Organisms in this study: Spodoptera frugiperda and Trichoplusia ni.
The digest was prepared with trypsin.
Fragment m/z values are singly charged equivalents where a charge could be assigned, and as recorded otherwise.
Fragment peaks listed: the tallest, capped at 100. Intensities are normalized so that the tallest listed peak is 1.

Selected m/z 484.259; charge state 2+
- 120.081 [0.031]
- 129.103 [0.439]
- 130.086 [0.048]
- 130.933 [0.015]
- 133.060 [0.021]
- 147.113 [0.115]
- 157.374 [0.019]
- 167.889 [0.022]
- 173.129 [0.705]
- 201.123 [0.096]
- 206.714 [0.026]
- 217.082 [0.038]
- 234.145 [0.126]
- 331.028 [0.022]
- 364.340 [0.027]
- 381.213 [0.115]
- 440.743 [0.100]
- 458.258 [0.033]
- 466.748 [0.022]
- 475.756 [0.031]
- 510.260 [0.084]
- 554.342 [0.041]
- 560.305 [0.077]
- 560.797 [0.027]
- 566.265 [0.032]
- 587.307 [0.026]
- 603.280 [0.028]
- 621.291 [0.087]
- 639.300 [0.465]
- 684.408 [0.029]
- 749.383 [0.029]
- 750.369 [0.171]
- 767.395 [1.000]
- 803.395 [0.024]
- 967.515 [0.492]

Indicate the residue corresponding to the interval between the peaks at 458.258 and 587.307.
The step is 129.049; glutamate (E) has residue mass 129.043 and matches it.

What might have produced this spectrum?
SLKEEFSK (almost certain, 99%)

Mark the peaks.
147.113 (y1) | 234.145 (y2) | 381.213 (y3) | 510.260 (y4) | 639.300 (y5) | 767.395 (y6) | 440.743 (y7 2+) | 201.123 (b2) | 458.258 (b4) | 587.307 (b5) | 129.103 (y1-H2O) | 130.086 (y1-NH3) | 621.291 (y5-H2O) | 749.383 (y6-H2O) | 750.369 (y6-NH3) | 803.395 (b7-H2O) | 173.129 (a2) | 967.515 (precursor) | 120.081 (imm. F)

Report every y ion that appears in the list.
y1, y2, y3, y4, y5, y6 and y7.

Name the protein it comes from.
Activator of 90 kDa heat shock protein ATPase homolog 1 (LOC118276243, A0A2H1WIS9, Spodoptera frugiperda), residues 156 to 163; number of other genes with the same peptide: 1.

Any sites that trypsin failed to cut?
Missed after K3; count 1.